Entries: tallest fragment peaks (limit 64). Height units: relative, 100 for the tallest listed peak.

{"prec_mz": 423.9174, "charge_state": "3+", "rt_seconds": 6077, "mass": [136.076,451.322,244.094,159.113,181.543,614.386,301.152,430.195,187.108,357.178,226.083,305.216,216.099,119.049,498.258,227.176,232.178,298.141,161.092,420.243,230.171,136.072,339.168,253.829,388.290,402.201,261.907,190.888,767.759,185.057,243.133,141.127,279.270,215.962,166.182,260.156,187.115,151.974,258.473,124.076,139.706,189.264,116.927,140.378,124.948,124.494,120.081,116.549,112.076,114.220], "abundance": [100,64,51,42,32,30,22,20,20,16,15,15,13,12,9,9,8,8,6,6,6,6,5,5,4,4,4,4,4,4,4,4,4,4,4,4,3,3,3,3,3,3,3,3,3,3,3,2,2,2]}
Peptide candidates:
- SVNELIYK[TMTpro] (98%)
Modified residues: a TMTpro tag on K8; Molecular formula: C52[13C]7H97N11[15N]2O17; Matched intensity: 70%; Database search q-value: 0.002; Protein match: Large ribosomal subunit protein uL30 (Rpl7, P14148); Species: Mus musculus; Order taken from the database: S1-V2
Labelled peaks: {"136.076": "immonium Y", "159.113": "a_2", "187.108": "b_2", "216.099": "int NE-CO", "226.083": "int NE-H2O", "227.176": "int LI", "243.133": "int EL", "244.094": "int NE", "301.152": "b_3", "305.216": "cleaved tag", "339.168": "int NEL-H2O", "357.178": "int NEL", "402.201": "a_4", "430.195": "b_4", "451.322": "y_1", "614.386": "y_2"}

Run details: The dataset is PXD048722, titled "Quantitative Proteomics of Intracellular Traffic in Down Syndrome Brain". This sample is of Mus musculus origin. The study asks whether chronic fluoxetine treatment in young adulthood changes the synaptic proteome of the cerebral cortex in the Ts65Dn Down syndrome mouse model compared with euploid littermates. Male trisomic and euploid mice received fluoxetine or water from 28 to 88 days of age (4 per group), and synaptic fractions were compared by multiplexed quantitative proteomics. Sample conditions: strain: Ts65Dn x B6C3F1 offspring; material: cerebral cortex synaptic fraction; extract: Triton-insoluble synaptic fraction. For digestion, trypsin was used. Spectra were acquired on Orbitrap Fusion.